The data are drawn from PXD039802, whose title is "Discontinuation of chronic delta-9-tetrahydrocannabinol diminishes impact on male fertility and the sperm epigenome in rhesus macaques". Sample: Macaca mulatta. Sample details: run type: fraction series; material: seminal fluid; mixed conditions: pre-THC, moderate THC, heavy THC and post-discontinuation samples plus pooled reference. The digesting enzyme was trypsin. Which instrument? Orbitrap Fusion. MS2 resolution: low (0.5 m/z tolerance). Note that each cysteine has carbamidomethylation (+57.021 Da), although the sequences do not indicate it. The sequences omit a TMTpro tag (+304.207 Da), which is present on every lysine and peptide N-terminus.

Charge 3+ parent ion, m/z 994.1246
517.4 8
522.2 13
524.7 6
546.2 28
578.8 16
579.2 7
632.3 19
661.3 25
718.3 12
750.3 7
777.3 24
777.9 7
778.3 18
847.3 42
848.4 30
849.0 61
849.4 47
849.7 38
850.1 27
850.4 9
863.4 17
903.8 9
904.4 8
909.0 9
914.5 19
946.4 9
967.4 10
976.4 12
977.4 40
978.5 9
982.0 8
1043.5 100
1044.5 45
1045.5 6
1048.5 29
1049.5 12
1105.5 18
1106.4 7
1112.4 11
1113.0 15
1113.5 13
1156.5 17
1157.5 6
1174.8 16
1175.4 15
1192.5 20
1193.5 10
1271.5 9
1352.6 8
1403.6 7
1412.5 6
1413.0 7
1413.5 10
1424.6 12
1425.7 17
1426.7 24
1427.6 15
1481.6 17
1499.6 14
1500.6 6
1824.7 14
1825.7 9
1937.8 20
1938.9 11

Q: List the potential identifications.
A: VLDCANAGSCEGGNDLPVWDYAHR [0.99]

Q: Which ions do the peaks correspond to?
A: y4 546.2, y5 661.3, y6 847.3, y7 946.4, y8 1043.5, y8 2+ 522.2, y9 1156.5, y9 2+ 578.8, y10 1271.5, y13 1499.6, y13 2+ 750.3, y17 2+ 967.4, y21 2+ 1174.8, b2 517.4, b3 632.3, b5 863.4, b6 977.4, b7 1048.5, b7 2+ 524.7, b8 1105.5, b9 1192.5, b10 1352.6, b11 1481.6, b15 1824.7, b16 1937.8, b23 2+ 1403.6, y12-H2O 1424.6, b15-H2O 2+ 903.8, y6 13C 848.4, b6 13C 978.5, y8 13C 1044.5, b7 13C 1049.5, b8 13C 1106.4, y9 13C 1157.5, b9 13C 1193.5, y13 13C 1500.6, b15 13C 1825.7, b16 13C 1938.9

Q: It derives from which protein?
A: Cathepsin Z (CTSZ, G7N4B3), residues 123 to 146.

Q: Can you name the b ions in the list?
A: b2, b3, b5, b6, b7, b8, b9, b10, b11, b15, b16 and b23.

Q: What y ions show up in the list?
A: y4, y5, y6, y7, y8, y9, y10, y13, y17 and y21.

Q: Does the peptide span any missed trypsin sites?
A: None present.